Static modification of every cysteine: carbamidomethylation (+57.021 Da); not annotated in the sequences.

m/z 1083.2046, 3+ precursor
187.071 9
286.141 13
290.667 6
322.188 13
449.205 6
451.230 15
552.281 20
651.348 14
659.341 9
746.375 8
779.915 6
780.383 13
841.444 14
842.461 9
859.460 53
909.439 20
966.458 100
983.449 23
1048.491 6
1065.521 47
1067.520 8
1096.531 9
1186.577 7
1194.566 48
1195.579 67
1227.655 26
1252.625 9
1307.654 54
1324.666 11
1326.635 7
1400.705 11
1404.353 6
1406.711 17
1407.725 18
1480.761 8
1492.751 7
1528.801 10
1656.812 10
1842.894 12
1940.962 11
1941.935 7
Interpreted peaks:
322.188: y2+
451.230: y3+
552.281: y4+
651.348: y5+
780.383: y6+
909.439: y7+
966.458: y8+
1065.521: y9+
1194.566: y10+
1307.654: y11+
1406.711: y12+
1067.520: y20++
187.071: b2+
286.141: b3+
449.205: b4+
659.341: b6+
746.375: b7+
859.460: b8+
1227.655: b12+
1940.962: b20+
1048.491: y9-NH3+
1186.577: y23-NH3++
841.444: b8-H2O+
1195.579: y10+ 13C
1407.725: y12+ 13C
Possible peptides:
* EGVYPLSLPTGIGNEGAGEVIEVGEEVTEFR	98%
Modified residues: none
Elemental formula: C143H223N35O51
Calculated monoisotopic mass: 3246.5932 Da
Mass error: -0.4 ppm
Cleavages seen: 19 of 30
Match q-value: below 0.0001
Protein's organism: Ferrimicrobium acidiphilum

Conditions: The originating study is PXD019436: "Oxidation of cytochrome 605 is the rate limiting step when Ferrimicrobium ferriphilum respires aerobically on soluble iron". The sample was prepared from Ferrimicrobium acidiphilum DSM 19497. Enzyme: trypsin. The peptide ions were fragmented by HCD; the mass spectrometer was Orbitrap Fusion.